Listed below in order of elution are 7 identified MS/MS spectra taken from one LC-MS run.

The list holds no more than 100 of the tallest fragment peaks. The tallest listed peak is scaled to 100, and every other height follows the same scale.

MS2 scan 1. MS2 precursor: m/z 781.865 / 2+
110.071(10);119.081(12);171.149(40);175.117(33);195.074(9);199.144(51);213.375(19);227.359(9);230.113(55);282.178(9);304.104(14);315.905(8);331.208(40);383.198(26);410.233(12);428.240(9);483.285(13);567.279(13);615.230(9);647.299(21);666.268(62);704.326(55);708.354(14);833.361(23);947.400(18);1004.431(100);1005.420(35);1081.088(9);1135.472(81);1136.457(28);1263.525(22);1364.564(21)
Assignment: VVTQMGNQ(+0.98)GGSGDGVR, probability 95%; else VVTQMGN(+0.98)QGGSGDGVR, probability 5%
Same sequence; the site is what is uncertain.
Modified residues: deamidation on Q8; Elemental formula: C61H103N21O25S
Explained peaks, assuming the first: [(171.149, "a2"), (175.117, "y1"), (199.144, "b2"), (230.113, "int(TQ)"), (282.178, "b3-H2O"), (331.208, "y3"), (410.233, "b4-H2O"), (428.240, "b4"), (647.299, "y7"), (704.326, "y8"), (833.361, "y9"), (947.400, "y10"), (1004.431, "y11"), (1135.472, "y12"), (1263.525, "y13"), (1364.564, "y14")]

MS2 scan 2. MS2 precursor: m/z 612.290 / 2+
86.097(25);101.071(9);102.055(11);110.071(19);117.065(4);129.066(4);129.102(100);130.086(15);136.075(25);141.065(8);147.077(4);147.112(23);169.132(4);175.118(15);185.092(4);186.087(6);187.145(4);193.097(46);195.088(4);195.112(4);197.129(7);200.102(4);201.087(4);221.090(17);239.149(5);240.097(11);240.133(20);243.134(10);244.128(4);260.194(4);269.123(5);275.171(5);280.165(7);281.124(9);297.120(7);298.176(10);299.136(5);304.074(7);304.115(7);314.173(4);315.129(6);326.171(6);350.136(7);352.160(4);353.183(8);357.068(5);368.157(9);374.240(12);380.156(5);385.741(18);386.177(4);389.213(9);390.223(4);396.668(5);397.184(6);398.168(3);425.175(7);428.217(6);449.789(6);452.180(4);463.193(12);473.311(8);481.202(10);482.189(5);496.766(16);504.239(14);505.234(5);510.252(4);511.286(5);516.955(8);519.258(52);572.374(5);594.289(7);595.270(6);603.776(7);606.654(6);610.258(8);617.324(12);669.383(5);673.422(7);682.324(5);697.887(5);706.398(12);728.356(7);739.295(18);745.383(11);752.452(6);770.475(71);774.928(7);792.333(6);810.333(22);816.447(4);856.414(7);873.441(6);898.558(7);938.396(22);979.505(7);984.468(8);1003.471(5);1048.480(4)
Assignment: GYEQQLDNGAK via the M+1 peak, probability 99%
Modified residues: none; Elemental formula: C51H79N15O20
Explained peaks: [(86.097, "imm L/I"), (101.071, "imm Q"), (102.055, "imm E"), (129.102, "y1-H2O"), (130.086, "y1-NH3"), (136.075, "imm Y"), (147.112, "y1"), (193.097, "a2"), (221.090, "b2"), (275.171, "y3"), (350.136, "b3"), (389.213, "y4"), (428.217, "y8-H2O++"), (504.239, "y5"), (617.324, "y6"), (728.356, "y7-NH3"), (745.383, "y7"), (856.414, "y8-NH3"), (873.441, "y8"), (984.468, "y9-H2O")]

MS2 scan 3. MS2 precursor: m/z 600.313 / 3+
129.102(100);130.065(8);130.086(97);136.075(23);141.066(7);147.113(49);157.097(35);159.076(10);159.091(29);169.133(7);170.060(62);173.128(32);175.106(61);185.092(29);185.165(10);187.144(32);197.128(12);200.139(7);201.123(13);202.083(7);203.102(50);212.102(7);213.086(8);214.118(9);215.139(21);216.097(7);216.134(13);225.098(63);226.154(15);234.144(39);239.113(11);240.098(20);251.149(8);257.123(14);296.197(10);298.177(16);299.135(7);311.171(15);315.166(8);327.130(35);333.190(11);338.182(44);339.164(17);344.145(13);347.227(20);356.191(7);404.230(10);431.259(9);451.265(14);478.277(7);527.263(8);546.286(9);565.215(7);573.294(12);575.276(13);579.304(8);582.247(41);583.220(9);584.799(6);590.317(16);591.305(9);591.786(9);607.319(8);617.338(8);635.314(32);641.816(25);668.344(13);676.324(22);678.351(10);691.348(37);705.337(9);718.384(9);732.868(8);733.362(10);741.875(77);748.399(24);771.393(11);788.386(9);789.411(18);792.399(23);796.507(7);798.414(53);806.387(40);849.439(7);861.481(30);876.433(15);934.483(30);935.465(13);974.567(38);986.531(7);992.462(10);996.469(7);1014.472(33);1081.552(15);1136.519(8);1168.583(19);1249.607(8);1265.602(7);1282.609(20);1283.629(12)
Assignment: TTITVNSFKTDQDLSK via the M+1 peak, probability 99%
Modified residues: none; Elemental formula: C77H128N20O29
Explained peaks: [(129.102, "y1-H2O"), (130.086, "y1-NH3"), (147.113, "y1"), (175.106, "a2"), (185.092, "b2-H2O"), (203.102, "b2"), (216.134, "y2-H2O"), (234.144, "y2"), (298.177, "b3-H2O"), (315.166, "int(TVN)"), (347.227, "y3"), (584.799, "y10++"), (590.317, "y5"), (641.816, "y11++"), (691.348, "y12++"), (705.337, "y6"), (732.868, "y13-H2O++"), (733.362, "y13-NH3++"), (741.875, "y13++"), (789.411, "y14-H2O++"), (798.414, "y14++"), (806.387, "y7"), (934.483, "y8"), (1081.552, "y9"), (1168.583, "y10"), (1265.602, "y11-NH3")]

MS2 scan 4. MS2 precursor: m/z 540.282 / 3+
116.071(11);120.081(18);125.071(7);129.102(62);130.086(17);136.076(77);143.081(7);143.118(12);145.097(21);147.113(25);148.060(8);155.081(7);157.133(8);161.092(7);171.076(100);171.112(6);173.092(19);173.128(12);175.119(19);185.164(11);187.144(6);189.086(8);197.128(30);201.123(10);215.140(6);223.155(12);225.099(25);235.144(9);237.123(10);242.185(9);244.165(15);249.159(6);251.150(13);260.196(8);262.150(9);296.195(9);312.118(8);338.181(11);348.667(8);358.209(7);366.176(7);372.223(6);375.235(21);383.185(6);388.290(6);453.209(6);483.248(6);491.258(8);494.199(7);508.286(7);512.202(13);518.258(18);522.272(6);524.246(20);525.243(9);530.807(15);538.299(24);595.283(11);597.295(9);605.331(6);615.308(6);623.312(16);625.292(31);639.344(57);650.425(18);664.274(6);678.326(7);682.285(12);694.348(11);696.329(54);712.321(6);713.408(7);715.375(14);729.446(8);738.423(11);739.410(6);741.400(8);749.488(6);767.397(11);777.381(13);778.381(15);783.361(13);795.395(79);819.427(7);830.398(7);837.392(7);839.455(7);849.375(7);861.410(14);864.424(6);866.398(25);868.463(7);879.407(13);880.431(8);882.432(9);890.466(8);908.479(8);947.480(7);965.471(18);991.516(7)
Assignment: KPEYPYTVTYLSR via the M+2 peak, probability 99%
Modified residues: none; Elemental formula: C76H113N17O22
Explained peaks: [(136.076, "imm Y"), (175.119, "y1"), (262.150, "y2"), (358.209, "y3-NH3"), (375.235, "y3"), (518.258, "b4"), (538.299, "y4"), (597.295, "b5-H2O"), (615.308, "b5"), (623.312, "y10-NH3++"), (639.344, "y5"), (738.423, "y6"), (778.381, "b6"), (839.455, "y7"), (861.410, "b7-H2O")]

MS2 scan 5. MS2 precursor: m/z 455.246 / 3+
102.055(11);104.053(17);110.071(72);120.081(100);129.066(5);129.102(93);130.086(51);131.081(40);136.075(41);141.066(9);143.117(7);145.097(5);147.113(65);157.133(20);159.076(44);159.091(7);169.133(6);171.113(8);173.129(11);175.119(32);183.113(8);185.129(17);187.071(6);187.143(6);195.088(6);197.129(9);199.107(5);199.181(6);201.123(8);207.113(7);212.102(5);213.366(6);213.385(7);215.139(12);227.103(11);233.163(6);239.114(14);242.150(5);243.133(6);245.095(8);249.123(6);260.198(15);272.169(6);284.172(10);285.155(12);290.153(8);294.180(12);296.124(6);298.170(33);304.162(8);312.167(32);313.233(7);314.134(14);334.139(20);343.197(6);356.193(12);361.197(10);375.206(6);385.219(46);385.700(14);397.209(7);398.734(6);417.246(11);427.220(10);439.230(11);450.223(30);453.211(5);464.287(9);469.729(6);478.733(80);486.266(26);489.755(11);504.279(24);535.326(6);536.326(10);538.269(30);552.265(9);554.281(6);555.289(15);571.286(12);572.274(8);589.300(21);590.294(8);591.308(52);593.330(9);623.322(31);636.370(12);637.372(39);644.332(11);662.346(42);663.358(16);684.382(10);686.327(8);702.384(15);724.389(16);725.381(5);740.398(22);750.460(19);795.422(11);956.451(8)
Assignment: RLDTHFEGFIK via the M+1 peak, probability 99%
Modified residues: none; Elemental formula: C63H95N17O17
Explained peaks: [(102.055, "imm E"), (110.071, "imm H"), (120.081, "imm F"), (129.102, "y1-H2O"), (130.086, "y1-NH3"), (147.113, "y1"), (260.198, "y2"), (312.167, "b5++"), (334.139, "int(FEG)"), (385.219, "b3"), (385.700, "b6++"), (439.230, "y7++"), (450.223, "b7++"), (464.287, "y4"), (469.729, "b8-H2O++"), (478.733, "b8++"), (486.266, "b4"), (489.755, "y8++"), (538.269, "y9-H2O++"), (552.265, "b9++"), (593.330, "y5"), (623.322, "b5"), (740.398, "y6"), (956.451, "b8")]

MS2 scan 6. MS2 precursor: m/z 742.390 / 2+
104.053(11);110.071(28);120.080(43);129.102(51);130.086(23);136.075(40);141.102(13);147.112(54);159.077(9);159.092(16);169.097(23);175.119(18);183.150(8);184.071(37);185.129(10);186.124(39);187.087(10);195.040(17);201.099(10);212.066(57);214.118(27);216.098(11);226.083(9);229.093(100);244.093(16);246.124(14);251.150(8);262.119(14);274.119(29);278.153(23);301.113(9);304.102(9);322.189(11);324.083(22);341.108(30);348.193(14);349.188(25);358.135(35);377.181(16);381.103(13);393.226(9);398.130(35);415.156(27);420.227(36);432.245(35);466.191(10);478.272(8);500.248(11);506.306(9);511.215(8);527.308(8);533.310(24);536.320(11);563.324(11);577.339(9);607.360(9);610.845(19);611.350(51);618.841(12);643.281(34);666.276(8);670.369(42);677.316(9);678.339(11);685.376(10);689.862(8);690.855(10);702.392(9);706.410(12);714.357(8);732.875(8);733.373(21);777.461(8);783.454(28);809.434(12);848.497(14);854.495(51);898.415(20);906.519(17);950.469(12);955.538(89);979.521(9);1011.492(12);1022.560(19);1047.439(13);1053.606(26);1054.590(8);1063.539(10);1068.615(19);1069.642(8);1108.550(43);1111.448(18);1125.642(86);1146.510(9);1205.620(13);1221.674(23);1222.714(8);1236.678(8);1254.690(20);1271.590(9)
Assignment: NNEGLTALHLAAMK via the M+1 peak, probability 99%
Modified residues: none; Elemental formula: C63H107N19O20S
Explained peaks: [(104.053, "imm M"), (110.071, "imm H"), (129.102, "y1-H2O"), (130.086, "y1-NH3"), (147.112, "y1"), (185.129, "int(AL)"), (201.099, "a2"), (212.066, "b2-NH3"), (216.098, "int(NE-CO)"), (226.083, "int(NE-H2O)"), (229.093, "b2"), (244.093, "int(NE)"), (251.150, "int(LH)"), (274.119, "int(AAM)"), (278.153, "y2"), (301.113, "int(NEG)"), (322.189, "int(ALH)"), (341.108, "b3-NH3"), (349.188, "y3"), (358.135, "b3"), (393.226, "int(HLAA)"), (398.130, "b4-NH3"), (415.156, "b4"), (420.227, "y4"), (478.272, "y9++"), (511.215, "b5-NH3"), (533.310, "y5"), (563.324, "y11++"), (618.841, "y12-H2O++"), (670.369, "y6"), (733.373, "p-NH3++"), (783.454, "y7"), (854.495, "y8"), (950.469, "b9"), (955.538, "y9"), (1068.615, "y10"), (1125.642, "y11"), (1205.620, "b12"), (1236.678, "y12-H2O"), (1254.690, "y12")]

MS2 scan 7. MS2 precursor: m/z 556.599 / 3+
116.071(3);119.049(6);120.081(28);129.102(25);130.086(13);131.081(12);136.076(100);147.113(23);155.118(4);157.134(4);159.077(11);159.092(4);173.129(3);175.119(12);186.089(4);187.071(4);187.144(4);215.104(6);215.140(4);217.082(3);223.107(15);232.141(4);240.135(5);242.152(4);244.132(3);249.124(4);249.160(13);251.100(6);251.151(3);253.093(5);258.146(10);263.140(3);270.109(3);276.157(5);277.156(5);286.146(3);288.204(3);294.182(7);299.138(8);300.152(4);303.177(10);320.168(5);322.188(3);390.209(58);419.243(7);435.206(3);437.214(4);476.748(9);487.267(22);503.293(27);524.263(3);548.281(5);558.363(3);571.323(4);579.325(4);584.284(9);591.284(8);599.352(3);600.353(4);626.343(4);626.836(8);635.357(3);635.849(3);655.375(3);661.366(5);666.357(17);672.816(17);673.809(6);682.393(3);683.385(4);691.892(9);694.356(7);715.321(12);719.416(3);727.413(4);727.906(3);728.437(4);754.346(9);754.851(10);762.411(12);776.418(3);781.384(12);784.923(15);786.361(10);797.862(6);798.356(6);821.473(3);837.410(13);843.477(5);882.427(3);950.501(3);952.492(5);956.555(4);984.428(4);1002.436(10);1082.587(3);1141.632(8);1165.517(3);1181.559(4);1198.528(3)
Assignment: ASYYNDFREMLEK via the M+2 peak, probability 90%
Modified residues: none; Elemental formula: C74H108N18O24S
Explained peaks: [(120.081, "imm F"), (129.102, "y1-H2O"), (130.086, "y1-NH3"), (131.081, "a2"), (136.076, "imm Y"), (147.113, "y1"), (159.077, "b2"), (258.146, "y2-H2O"), (276.157, "y2"), (476.748, "y7++"), (591.284, "y9++"), (672.816, "y10++"), (754.346, "y11++"), (754.851, "y11++ 13C"), (797.862, "y12++"), (798.356, "y12++ 13C"), (952.492, "y7"), (1181.559, "y9")]

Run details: The sample material stems from Maribacter sp. MAR_2009_72. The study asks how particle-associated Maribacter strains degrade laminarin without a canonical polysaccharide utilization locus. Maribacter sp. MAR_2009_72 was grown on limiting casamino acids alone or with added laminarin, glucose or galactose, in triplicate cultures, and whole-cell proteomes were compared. Experimental condition: strain: MAR_2009_72 (DSM 29384); material: cells; medium: HaHa_100V with 0.3 g/L casamino acids; treatment: galactose; dose: 2 g/L; time: harvest at OD600 0.25. Cleaved with trypsin. Fragment spectra were generated by HCD and measured on Q Exactive HF.